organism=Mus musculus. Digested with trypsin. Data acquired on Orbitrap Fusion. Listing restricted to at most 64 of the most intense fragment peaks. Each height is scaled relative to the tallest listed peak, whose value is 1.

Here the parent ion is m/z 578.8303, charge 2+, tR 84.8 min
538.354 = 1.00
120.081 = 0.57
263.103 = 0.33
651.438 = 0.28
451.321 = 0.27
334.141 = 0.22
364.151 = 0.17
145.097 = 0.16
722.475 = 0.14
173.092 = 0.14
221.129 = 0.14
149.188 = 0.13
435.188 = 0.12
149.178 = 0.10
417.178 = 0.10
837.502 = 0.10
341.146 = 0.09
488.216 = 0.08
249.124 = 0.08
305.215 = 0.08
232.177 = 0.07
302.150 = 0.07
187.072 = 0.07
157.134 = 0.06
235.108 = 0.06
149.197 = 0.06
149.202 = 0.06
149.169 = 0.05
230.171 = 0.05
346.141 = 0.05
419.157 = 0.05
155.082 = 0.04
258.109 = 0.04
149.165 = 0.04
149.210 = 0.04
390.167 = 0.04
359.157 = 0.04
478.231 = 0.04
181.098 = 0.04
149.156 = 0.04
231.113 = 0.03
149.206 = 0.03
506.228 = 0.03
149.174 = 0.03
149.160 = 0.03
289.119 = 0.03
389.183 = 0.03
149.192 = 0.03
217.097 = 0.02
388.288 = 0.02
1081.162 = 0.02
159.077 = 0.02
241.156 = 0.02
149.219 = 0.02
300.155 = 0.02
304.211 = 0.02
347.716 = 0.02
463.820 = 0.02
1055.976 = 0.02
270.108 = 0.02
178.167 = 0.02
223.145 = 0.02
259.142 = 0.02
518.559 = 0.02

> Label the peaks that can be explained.
451.321	y_1 +K[TMTpro]
538.354	y_2 +S
651.438	y_3 +I
722.475	y_4 +A
837.502	y_5 +D
173.092	b_2 +AT
435.188	b_4 +FD
506.228	b_5 +A
155.082	b_2-H2O
302.150	b_3-H2O
417.178	b_4-H2O
488.216	b_5-H2O
145.097	a_2
478.231	a_5
159.077	internal-DA-CO
187.072	internal-DA
221.129	internal-TF-CO
231.113	internal-TF-H2O
235.108	internal-FD-CO
249.124	internal-TF
263.103	internal-FD
300.155	internal-DAI
334.141	internal-FDA
346.141	internal-TFD-H2O
364.151	internal-TFD
120.081	imm F
305.215	cleaved tag

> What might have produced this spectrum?
ATFDAISK[TMTpro]
How sure: very high
Other contenders: none